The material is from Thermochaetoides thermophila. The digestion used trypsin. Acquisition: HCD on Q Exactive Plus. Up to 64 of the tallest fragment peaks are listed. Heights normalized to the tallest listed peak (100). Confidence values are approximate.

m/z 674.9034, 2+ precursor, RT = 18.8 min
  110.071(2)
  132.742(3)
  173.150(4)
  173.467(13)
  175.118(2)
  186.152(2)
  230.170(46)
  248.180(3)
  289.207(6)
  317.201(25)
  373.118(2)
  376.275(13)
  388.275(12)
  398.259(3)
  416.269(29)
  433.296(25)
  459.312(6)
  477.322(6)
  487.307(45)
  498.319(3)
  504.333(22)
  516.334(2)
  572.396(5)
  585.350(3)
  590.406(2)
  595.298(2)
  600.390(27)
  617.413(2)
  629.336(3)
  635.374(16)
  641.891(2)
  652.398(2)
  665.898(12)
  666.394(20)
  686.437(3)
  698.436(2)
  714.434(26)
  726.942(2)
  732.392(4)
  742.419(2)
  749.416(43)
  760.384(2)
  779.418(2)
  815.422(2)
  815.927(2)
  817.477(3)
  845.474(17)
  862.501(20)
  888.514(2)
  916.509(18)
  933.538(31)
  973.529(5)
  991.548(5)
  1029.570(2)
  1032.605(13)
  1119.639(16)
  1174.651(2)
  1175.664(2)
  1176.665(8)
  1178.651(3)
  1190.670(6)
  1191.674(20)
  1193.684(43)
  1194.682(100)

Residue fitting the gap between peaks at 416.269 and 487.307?
Here the gap is 71.038, a match for alanine (A) with its residue mass of 71.037.

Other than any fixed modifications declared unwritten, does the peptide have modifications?
Yes. To report: a TMT 6/10/11-plex tag on the N-terminus and a TMT 6/10/11-plex tag on K9.

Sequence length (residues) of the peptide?
Length: 9 residues.

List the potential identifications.
* (tmt)-SVAINMAGK(tmt) - near certain

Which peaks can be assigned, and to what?
376.275 -> y(1) | 433.296 -> y(2) | 504.333 -> y(3) | 635.374 -> y(4) | 749.416 -> y(5) | 862.501 -> y(6) | 933.538 -> y(7) | 1032.605 -> y(8) | 317.201 -> b(1) | 416.269 -> b(2) | 487.307 -> b(3) | 600.390 -> b(4) | 714.434 -> b(5) | 845.474 -> b(6) | 916.509 -> b(7) | 973.529 -> b(8) | 732.392 -> y(5)-NH3 | 398.259 -> b(2)-H2O | 289.207 -> a(1) | 388.275 -> a(2) | 459.312 -> a(3) | 572.396 -> a(4) | 686.437 -> a(5) | 817.477 -> a(6) | 888.514 -> a(7) | 665.898 -> p-H2O²⁺ | 666.394 -> p-NH3²⁺ | 230.170 -> tag ion

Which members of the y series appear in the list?
y1, y2, y3, y4, y5, y6, y7 and y8.

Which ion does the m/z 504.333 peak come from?
Ion y(3) is the peak at m/z 504.333: the last 3 residues (AGK), charge 1+.

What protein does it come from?
aldehyde dehydrogenase (NAD(+)) (CTHT_0006570, G0RYG1, Chaetomium thermophilum), residues 580 to 588.